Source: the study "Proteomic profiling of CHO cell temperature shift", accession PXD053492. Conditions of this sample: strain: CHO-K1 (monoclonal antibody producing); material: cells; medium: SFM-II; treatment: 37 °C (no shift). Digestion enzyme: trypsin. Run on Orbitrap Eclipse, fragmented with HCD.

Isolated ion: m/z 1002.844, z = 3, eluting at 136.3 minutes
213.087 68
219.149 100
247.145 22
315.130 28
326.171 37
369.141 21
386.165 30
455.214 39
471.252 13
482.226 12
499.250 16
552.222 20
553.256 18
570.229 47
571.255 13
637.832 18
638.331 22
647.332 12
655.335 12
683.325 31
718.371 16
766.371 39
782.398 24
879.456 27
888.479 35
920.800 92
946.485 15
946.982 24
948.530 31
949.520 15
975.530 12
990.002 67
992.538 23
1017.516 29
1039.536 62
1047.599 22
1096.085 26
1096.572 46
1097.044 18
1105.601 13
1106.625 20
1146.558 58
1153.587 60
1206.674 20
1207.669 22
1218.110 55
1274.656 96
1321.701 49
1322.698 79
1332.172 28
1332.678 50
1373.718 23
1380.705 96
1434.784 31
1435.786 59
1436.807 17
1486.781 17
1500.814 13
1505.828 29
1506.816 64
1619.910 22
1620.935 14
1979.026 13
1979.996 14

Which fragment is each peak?
647.332 = y5, 718.371 = y6 +A, 888.479 = y8 +GL, 1017.516 = y9 +E, 1146.558 = y10 +E, 1274.656 = y11 +K, 637.832 = y11++, 1373.718 = y12 +V, 946.485 = y16++, 1979.026 = y17 +S, 990.002 = y17++, 1039.536 = y18++ +V, 1096.085 = y19++ +I, 1153.587 = y20++ +D, 1218.110 = y21++ +E, 1332.172 = y23++ +DL, 1380.705 = y24++ +P, 920.800 = y24+++, 247.145 = b2 +FV, 219.149 = a2, 326.171 = PDL internal, 455.214 = PDLE internal, 683.325 = PDLEDI internal, 638.331 = y11++ isotope, 946.982 = y16++ isotope, 1332.678 = y23++ isotope

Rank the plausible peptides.
FVPDLEDIVSFEELVKEEGLAEETLR 99%
Probable co-eluting peptide: ANEALAIDTLLISDELFR, 2+, precursor 1002.53. Ions: 315.130 = b3, 386.165 = b4, 499.250 = b5, 766.371 = y6, 879.456 = y7, 992.538 = y8, 1206.674 = y10, 1321.701 = y11, 1434.784 = y12, 1505.828 = y13